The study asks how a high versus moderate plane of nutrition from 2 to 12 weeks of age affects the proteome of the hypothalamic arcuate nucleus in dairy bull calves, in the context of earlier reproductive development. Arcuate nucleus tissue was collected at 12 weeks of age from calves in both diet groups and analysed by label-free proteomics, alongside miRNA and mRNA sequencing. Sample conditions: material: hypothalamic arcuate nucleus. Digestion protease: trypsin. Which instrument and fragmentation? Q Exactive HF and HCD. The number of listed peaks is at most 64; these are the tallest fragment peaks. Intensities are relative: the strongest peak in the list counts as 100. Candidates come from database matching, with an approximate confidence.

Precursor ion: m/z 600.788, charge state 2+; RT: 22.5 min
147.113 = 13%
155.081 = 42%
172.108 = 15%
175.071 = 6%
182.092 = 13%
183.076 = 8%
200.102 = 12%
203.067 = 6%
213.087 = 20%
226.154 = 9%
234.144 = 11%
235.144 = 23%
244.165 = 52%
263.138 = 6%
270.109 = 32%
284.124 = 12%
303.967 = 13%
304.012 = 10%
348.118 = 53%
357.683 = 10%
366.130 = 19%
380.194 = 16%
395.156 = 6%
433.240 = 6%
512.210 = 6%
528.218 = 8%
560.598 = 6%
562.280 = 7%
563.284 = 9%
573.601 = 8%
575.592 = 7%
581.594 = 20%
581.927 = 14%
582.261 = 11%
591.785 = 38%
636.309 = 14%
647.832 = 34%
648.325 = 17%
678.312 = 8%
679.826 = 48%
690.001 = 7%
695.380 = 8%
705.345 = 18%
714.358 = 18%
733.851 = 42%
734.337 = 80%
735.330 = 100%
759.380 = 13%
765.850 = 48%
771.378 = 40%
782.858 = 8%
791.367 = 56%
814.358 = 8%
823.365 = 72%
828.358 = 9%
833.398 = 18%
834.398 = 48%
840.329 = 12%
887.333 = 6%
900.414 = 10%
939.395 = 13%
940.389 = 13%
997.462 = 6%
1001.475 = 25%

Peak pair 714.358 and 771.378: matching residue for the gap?
The difference is 57.020, which corresponds to glycine (G), residue mass 57.021.

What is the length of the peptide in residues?
The peptide is 11 residues long.

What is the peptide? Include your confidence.
1) QATEGPC(+57.02)NVPK: 99%

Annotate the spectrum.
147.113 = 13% [y1]
155.081 = 42% [n/a]
172.108 = 15% [a2]
175.071 = 6% [n/a]
182.092 = 13% [b2-H2O]
183.076 = 8% [b2-NH3]
200.102 = 12% [b2]
203.067 = 6% [n/a]
213.087 = 20% [n/a]
226.154 = 9% [y2-H2O]
234.144 = 11% [n/a]
235.144 = 23% [n/a]
244.165 = 52% [y2]
263.138 = 6% [n/a]
270.109 = 32% [n/a]
284.124 = 12% [b3-NH3]
303.967 = 13% [n/a]
304.012 = 10% [n/a]
348.118 = 53% [n/a]
357.683 = 10% [y6 2+]
366.130 = 19% [n/a]
380.194 = 16% [n/a]
395.156 = 6% [n/a]
433.240 = 6% [n/a]
512.210 = 6% [n/a]
528.218 = 8% [n/a]
560.598 = 6% [n/a]
562.280 = 7% [n/a]
563.284 = 9% [n/a]
573.601 = 8% [n/a]
575.592 = 7% [n/a]
581.594 = 20% [n/a]
581.927 = 14% [n/a]
582.261 = 11% [n/a]
591.785 = 38% [precursor-H2O 2+]
636.309 = 14% [n/a]
647.832 = 34% [n/a]
648.325 = 17% [n/a]
678.312 = 8% [n/a]
679.826 = 48% [n/a]
690.001 = 7% [n/a]
695.380 = 8% [n/a]
705.345 = 18% [n/a]
714.358 = 18% [y6]
733.851 = 42% [n/a]
734.337 = 80% [n/a]
735.330 = 100% [n/a]
759.380 = 13% [n/a]
765.850 = 48% [n/a]
771.378 = 40% [y7]
782.858 = 8% [n/a]
791.367 = 56% [n/a]
814.358 = 8% [n/a]
823.365 = 72% [n/a]
828.358 = 9% [n/a]
833.398 = 18% [n/a]
834.398 = 48% [n/a]
840.329 = 12% [b8-H2O]
887.333 = 6% [n/a]
900.414 = 10% [y8]
939.395 = 13% [b9-H2O]
940.389 = 13% [b9-NH3]
997.462 = 6% [n/a]
1001.475 = 25% [y9]

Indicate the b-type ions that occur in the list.
b2.

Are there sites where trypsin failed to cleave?
No.